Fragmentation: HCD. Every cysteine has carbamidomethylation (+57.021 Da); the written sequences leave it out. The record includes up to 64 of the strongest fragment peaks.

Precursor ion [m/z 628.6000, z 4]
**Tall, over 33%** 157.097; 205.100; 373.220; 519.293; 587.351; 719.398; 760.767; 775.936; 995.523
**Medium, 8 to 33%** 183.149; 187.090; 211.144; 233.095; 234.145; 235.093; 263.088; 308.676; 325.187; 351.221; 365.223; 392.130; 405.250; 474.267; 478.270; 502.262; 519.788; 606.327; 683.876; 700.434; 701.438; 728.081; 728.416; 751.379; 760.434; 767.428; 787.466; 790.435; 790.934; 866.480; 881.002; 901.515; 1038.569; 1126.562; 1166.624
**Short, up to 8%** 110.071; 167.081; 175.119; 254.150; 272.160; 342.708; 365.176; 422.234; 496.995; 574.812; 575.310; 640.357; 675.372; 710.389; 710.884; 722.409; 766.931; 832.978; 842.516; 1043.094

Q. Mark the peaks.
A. 175.119 y1 +R; 373.220 y3 +PT; 474.267 y4 +T; 587.351 y5 +L; 700.434 y6 +I; 787.466 y7 +S; 901.515 y8 +N; 1038.569 y9 +H; 519.788 y9 2+; 1166.624 y10 +Q; 640.357 y11 2+ +L; 683.876 y12 2+ +S; 719.398 y13 2+ +A; 775.936 y14 2+ +L; 881.002 y16 2+ +PI; 1043.094 y19 2+ +PIN; 728.081 y20 3+ +P; 760.434 y21 3+ +P; 233.095 b2 +TM; 751.379 b7; 574.812 y10-H2O 2+; 575.310 y10-NH3 2+; 710.389 y13-H2O 2+; 710.884 y13-NH3 2+; 766.931 y14-H2O 2+; 767.428 y14-NH3 2+; 205.100 a2; 183.149 int. PI-CO; 211.144 int. PI; 254.150 int. LAS-H2O; 272.160 int. LAS; 325.187 int. PIN; 405.250 int. PPPI; 519.293 int. PPPIN; 110.071 imm H; 728.416 y20 3+ 13C; 760.767 y21 3+ 13C

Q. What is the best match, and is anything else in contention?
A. TMPPPINPILASLQHNSILTPTR
Probability correct: 0.99
Apparently also in the isolation window: MMEFLQLMSK, charge 2, m/z 629.31; its peaks: 234.145 y2; 263.088 b2; 392.130 b3; 478.270 y4; 606.327 y5; 866.480 y7; 995.523 y8; 1126.562 y9